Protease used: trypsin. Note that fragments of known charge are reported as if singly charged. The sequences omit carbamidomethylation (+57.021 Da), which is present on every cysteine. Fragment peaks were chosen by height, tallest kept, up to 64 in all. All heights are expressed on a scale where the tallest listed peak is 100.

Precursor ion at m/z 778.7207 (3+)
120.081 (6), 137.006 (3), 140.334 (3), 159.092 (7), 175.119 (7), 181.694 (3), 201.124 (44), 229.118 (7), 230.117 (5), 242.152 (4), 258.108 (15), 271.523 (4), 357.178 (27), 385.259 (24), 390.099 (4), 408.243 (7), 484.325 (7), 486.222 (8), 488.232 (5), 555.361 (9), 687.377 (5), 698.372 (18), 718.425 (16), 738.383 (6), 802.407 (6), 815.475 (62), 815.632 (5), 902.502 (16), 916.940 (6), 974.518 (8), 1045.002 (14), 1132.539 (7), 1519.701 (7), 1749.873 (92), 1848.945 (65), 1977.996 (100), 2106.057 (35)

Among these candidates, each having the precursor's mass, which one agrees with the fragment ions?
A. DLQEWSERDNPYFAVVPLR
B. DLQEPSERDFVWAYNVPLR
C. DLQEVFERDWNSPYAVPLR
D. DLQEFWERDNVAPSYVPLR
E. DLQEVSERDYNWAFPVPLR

The answer is C. Matched b and y ions by option: 9 for A, 9 for B, 17 for C, 10 for D and 10 for E.

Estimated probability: 99%
Assigned peaks:
120.081	imm. F
159.092	imm. W
175.119	y1
201.124	a2
229.118	b2
242.152	internal LQ
258.108	internal QE
357.178	b3
385.259	y3
408.243	y7^2+
484.325	y4
486.222	b4
555.361	y5
718.425	y6
815.475	y7
902.502	y8
1045.002	y17-NH3^2+
1132.539	b9
1519.701	b12
1749.873	y14
1848.945	y15
1977.996	y16
2106.057	y17